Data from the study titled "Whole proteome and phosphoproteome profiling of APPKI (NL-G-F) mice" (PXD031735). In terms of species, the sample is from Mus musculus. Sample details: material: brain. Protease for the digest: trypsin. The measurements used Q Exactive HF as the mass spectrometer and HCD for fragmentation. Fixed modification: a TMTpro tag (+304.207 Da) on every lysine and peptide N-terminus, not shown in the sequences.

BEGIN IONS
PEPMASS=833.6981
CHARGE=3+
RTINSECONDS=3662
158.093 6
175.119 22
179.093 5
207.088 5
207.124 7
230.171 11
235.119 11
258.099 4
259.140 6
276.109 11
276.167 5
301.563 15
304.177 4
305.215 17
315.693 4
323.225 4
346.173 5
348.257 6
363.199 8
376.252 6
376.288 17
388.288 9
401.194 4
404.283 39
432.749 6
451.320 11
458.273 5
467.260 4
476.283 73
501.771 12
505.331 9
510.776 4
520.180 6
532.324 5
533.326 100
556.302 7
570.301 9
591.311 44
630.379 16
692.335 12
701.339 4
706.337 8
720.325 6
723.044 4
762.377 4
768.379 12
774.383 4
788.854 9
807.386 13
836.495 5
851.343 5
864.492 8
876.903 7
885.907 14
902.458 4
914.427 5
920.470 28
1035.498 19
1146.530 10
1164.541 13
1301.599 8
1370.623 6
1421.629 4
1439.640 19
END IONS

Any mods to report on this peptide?
Yes. Mods: phosphorylation on S6 and phosphorylation on S7.

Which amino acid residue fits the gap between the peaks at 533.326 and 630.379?
A residue mass of 97.053, that of proline (P), matches the observed gap of 97.053.

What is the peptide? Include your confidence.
{"VEPPHS[Phospho]S[Phospho]HEDLTDDLSTR": "99%"}

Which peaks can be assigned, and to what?
y1 +R (175.119), y2 +T (276.167), y3 +S (363.199), y4 +L (476.283), y5 +D (591.311), y6 +D (706.337), y7 +T (807.386), y8 +L (920.470), y9 +D (1035.498), y10 +E (1164.541), y11 +H (1301.599), b1 +V (404.283), b2 +E (533.326), b3 +P (630.379), b5 +PH (864.492), b5^2 (432.749), y1-NH3 (158.093), y2-NH3 (259.140), y3-NH3 (346.173), y4-H2O (458.273), y8-H2O (902.458), y10-H2O (1146.530), y12-H3PO4 (1370.623), b6-H3PO4^2 (467.260), a1 (376.288), a2 (505.331), a5 (836.495), internal-PH-CO (207.124), internal-PH (235.119), intact tag (305.215)

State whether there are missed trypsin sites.
Count: 0.